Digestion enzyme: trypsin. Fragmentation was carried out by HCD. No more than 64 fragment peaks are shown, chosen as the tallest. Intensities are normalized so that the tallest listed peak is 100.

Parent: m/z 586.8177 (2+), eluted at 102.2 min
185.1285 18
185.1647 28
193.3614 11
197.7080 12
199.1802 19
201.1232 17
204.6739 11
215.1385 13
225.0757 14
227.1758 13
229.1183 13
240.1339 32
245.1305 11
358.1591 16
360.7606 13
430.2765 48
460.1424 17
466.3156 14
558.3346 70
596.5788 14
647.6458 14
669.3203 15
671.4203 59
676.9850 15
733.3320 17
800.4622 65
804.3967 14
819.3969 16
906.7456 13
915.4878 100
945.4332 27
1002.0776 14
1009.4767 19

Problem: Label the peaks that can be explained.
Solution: int. SL 201.1232; int. LD 229.1183; b3-H2O 240.1339; int. LDE 358.1591; y4 430.2765; y5 558.3346; y6 671.4203; y7 800.4622; y8 915.4878

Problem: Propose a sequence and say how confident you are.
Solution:
#1 GSLDELQGVVR, probability 99%

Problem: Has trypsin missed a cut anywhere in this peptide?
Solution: Count: 0.

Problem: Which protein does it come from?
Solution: CBS domain protein (CT2000, Q8KAZ8), residues 255 to 265.

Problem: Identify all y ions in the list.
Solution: y4, y5, y6, y7 and y8.

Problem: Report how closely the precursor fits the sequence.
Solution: From the calculated m/z, 586.8171, an error of +1.0 ppm follows.